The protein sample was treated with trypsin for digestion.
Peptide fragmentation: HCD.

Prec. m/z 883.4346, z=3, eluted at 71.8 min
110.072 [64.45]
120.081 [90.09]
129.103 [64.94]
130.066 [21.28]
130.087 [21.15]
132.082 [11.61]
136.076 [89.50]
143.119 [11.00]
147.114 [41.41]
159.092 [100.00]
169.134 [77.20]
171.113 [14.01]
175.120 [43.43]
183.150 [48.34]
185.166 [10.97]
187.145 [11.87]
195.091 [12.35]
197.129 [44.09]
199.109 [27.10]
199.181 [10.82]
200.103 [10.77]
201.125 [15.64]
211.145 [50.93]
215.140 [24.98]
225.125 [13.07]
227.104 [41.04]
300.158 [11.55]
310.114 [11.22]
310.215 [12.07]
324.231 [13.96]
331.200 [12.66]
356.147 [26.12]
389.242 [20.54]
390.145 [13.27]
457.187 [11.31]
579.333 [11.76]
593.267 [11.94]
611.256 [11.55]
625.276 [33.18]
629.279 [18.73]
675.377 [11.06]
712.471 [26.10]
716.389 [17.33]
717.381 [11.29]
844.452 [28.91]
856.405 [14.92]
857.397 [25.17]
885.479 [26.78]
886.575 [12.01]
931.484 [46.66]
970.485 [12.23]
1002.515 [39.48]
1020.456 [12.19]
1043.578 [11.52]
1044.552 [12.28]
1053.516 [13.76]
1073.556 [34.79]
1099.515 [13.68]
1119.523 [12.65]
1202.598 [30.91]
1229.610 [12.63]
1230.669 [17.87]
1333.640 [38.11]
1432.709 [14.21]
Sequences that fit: {"PVPEETTAIDYVMEAASGAHFSGLR": "90%"}
Molecular formula: C116H178N30O39S
Calculated monoisotopic mass: 2647.2588 Da
Matched intensity: 49%
Bond coverage: 12 of 24
Termini: one end was not made by the enzyme
Peak identities: H immonium = 110.07 | F immonium = 120.08 | Y immonium = 136.08 | internal GL-CO = 143.12 | a2 = 169.13 | internal GL = 171.11 | y1 = 175.12 | b2 = 197.13 | internal PE-CO = 199.11 | internal PE = 227.10 | internal AID = 300.16 | internal PEE = 356.15 | y5 = 579.33 | internal PEETTA = 629.28 | y6 = 716.39 | y8 = 844.45 | y9 = 931.48 | y10 = 1002.52 | b10 = 1053.52 | y11 = 1073.56 | y12 = 1202.60 | y13 = 1333.64 | y14 = 1432.71